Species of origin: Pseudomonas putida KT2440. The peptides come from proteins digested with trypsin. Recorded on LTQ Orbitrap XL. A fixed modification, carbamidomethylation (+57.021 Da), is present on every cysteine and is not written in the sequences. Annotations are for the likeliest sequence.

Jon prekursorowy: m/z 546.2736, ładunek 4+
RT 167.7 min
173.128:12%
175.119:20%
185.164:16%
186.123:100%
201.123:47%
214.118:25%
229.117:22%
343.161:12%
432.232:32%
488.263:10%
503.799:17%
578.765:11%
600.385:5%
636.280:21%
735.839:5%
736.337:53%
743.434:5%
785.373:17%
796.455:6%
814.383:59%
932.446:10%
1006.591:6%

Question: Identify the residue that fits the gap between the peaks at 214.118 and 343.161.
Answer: The step is 129.043; glutamate (E) has residue mass 129.043 and matches it.

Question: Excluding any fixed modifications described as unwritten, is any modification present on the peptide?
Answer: Yes, the peptide bears deamidation on N16.

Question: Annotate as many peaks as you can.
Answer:
| m/z | ion |
|---|---|
| 175.119 | y1 |
| 432.232 | y3 |
| 785.373 | y6 |
| 578.765 | y9 2+ |
| 636.280 | y10 2+ |
| 736.337 | y12 2+ |
| 814.383 | y14 2+ |
| 214.118 | b2 |
| 343.161 | b3 |
| 186.123 | a2 |
| 173.128 | internal-SI-CO |
| 201.123 | internal-SI |
| 229.117 | internal-VE |

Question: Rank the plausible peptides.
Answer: NVEVIGVSIDSHFTHN[Deamidated]AWR
P(correct): 95%

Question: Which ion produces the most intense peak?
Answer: At m/z 186.123 the ion is a2, which denotes the first 2 residues (NV), charge 1+, minus CO.

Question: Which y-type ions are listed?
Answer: y1, y3, y6, y9, y10, y12 and y14.

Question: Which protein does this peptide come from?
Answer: Thioredoxin peroxidase (tsaA, Q88NW9), residues 69 to 87.